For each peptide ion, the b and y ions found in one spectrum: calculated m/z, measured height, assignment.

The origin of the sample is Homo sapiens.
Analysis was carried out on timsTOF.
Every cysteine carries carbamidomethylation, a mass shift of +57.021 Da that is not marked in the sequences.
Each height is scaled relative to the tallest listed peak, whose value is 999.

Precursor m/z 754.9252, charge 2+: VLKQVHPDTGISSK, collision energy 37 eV
234.145   400 [y2]; 321.177   287 [y3]; 341.255   487 [b3]; 434.261   440 [y4]; 469.313   548 [b4]; 491.282   338 [y5]; 568.382   999 [b5]; 592.330   983 [y6]; 705.441   559 [b6]; 707.357   543 [y7];
802.493   271 [b7]; 804.410   569 [y8]; 917.520   569 [b8]; 941.469   599 [y9]; 1018.568   236 [b9]; 1040.537   292 [y10]; 1075.589   179 [b10]; 1168.596   266 [y11]; 1188.674   338 [b11]; 1275.706   287 [b12];
1296.691   348 [y12]

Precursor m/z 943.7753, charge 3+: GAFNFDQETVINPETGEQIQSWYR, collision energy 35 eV
276.134   132 [b3]; 338.182   361 [y2]; 390.177   351 [b4]; 490.751   351 [y7²⁺]; 524.262   332 [y3]; 537.246   284 [b5]; 555.272   210 [y8²⁺]; 583.783   290 [y9²⁺]; 611.294   261 [y4]; 634.307   496 [y10²⁺];
652.273   277 [b6]; 739.352   767 [y5]; 747.355   377 [y12²⁺]; 780.331   226 [b7]; 804.376   999 [y13²⁺]; 852.436   245 [y6]; 860.918   380 [y14²⁺]; 909.374   271 [b8]; 910.452   251 [y15²⁺]; 960.976   222 [y16²⁺];
980.495   364 [y7]; 1010.421   338 [b9]; 1025.497   168 [y17²⁺]; 1089.527   345 [y18²⁺]; 1109.490   277 [b10]; 1109.537   316 [y8]; 1147.040   245 [y19²⁺]; 1166.559   174 [y9]; 1220.574   367 [y20²⁺]; 1222.574   235 [b11];
1267.607   216 [y10]; 1277.596   271 [y21²⁺]; 1336.617   168 [b12]; 1396.649   216 [y11]; 1493.702   251 [y12]; 1562.712   129 [b14]; 1607.745   168 [y13]

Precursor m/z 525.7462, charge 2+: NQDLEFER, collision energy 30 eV
243.109   81 [b2]; 304.162   105 [y2]; 358.136   151 [b3]; 451.230   243 [y3]; 580.273   766 [y4]; 600.262   111 [b5]; 693.357   473 [y5]; 808.384   999 [y6]; 876.373   143 [b7]; 936.442   85 [y7]

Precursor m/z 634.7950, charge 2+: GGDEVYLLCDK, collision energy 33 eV
230.077   192 [b3]; 359.120   622 [b4]; 422.170   681 [y3]; 458.188   496 [b5]; 535.254   516 [y4]; 621.251   291 [b6]; 648.339   999 [y5]; 734.336   357 [b7]; 811.402   774 [y6]; 847.420   569 [b8];
910.470   470 [y7]; 1007.450   311 [b9]; 1039.513   199 [y8]

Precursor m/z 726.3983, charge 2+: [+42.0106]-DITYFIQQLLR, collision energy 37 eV
271.129   315 [b2]; 288.203   485 [y2]; 372.177   519 [b3]; 401.287   994 [y3]; 529.346   398 [y4]; 535.240   262 [b4]; 657.404   791 [y5]; 682.308   456 [b5]; 770.488   999 [y6]; 917.557   645 [y7];
923.451   344 [b7]; 1080.620   684 [y8]; 1181.668   296 [y9]

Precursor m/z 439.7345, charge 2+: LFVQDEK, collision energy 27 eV
261.160   271 [b2]; 276.155   176 [y2]; 391.182   278 [y3]; 519.241   303 [y4]; 603.314   137 [b5]; 618.309   999 [y5]; 765.378   866 [y6]

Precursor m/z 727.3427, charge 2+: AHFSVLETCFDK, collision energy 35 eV
209.103   278 [b2]; 262.140   432 [y2]; 356.172   631 [b3]; 409.208   333 [y3]; 443.204   154 [b4]; 542.272   189 [b5]; 569.239   999 [y4]; 655.356   383 [b6]; 670.286   373 [y5]; 784.399   477 [b7];
799.329   174 [y6]; 912.413   353 [y7]; 1011.482   204 [y8]; 1045.477   204 [b9]; 1098.514   591 [y9]; 1245.582   353 [y10]; 1307.573   214 [b11]

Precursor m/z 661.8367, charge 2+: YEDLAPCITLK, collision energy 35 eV
293.113   70 [b2]; 361.245   50 [y3]; 408.140   634 [b3]; 474.329   91 [y4]; 521.224   162 [b4]; 592.261   139 [b5]; 634.359   87 [y5]; 731.412   999 [y6]; 802.449   377 [y7]; 915.533   89 [y8];
962.429   97 [b8]; 1030.560   235 [y9]; 1063.476   126 [b9]; 1159.603   65 [y10]

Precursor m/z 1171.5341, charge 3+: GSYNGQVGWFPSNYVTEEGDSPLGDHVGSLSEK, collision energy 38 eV
479.188   500 [b5]; 619.822   999 [y12²⁺]; 663.338   346 [y13²⁺]; 706.315   324 [b7]; 763.337   426 [b8]; 949.416   159 [b9]; 1096.485   221 [b10]; 1209.059   386 [y23²⁺]; 1404.143   573 [y26²⁺]; 1440.697   182 [y14];
1447.139   131 [b27²⁺]; 1453.678   307 [y27²⁺]; 1546.218   397 [y29²⁺]

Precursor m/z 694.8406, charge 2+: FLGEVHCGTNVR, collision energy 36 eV
388.230   354 [y3]; 447.224   761 [b4]; 489.278   365 [y4]; 546.292   486 [b5]; 546.299   455 [y5]; 683.351   254 [b6]; 706.330   460 [y6]; 843.382   307 [b7]; 843.389   999 [y7]; 942.457   254 [y8];
1071.500   296 [y9]; 1128.521   322 [y10]; 1241.606   153 [y11]

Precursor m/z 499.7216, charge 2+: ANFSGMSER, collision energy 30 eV
333.156   168 [b3]; 391.194   100 [y3]; 522.234   287 [y4]; 579.255   584 [y5]; 608.250   74 [b6]; 666.288   999 [y6]; 813.356   632 [y7]; 824.324   168 [b8]; 927.399   117 [y8]